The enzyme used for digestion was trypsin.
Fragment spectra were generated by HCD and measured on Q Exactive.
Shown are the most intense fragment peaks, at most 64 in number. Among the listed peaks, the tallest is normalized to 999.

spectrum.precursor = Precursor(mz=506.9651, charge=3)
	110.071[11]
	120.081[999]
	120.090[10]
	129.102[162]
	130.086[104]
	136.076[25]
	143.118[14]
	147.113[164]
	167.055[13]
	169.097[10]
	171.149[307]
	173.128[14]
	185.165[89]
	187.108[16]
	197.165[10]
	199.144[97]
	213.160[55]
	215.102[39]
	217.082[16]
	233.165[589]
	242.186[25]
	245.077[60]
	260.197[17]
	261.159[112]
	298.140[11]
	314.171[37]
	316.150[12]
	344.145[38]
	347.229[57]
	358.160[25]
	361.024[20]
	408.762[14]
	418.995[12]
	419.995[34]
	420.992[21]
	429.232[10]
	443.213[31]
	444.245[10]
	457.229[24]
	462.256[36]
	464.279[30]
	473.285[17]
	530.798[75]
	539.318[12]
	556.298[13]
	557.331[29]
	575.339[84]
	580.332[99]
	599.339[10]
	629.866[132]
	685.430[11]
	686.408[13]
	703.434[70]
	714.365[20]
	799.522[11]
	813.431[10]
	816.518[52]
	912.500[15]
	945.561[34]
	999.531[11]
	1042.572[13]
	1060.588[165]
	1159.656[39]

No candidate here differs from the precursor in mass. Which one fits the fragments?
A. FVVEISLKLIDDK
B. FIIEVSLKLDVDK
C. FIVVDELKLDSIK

Pick C, FIVVDELKLDSIK. The matched b and y ions number 2 for A, 4 for B and 17 for C.

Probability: 99%
Fragment matches: 147.113 y1; 260.197 y2; 347.229 y3; 462.256 y4; 575.339 y5; 703.434 y6; 816.518 y7; 408.762 y7^2; 945.561 y8; 473.285 y8^2; 1060.588 y9; 530.798 y9^2; 1159.656 y10; 580.332 y10^2; 629.866 y11^2; 686.408 y12^2; 261.159 b2; 129.102 y1-H2O; 130.086 y1-NH3; 242.186 y2-H2O; 444.245 y4-H2O; 557.331 y5-H2O; 685.430 y6-H2O; 464.279 y8-H2O^2; 1042.572 y9-H2O; 233.165 a2; 171.149 internal VV-CO; 185.165 internal IV-CO; 187.108 internal VD-CO; 199.144 internal VV; 213.160 internal IV; 215.102 internal VD; 217.082 internal DE-CO; 245.077 internal DE; 298.140 internal LDS-H2O; 314.171 internal VVD; 316.150 internal LDS; 344.145 internal VDE; 358.160 internal DEL; 429.232 internal LDSI; 443.213 internal VVDE; 457.229 internal VDEL; 120.081 Imm-F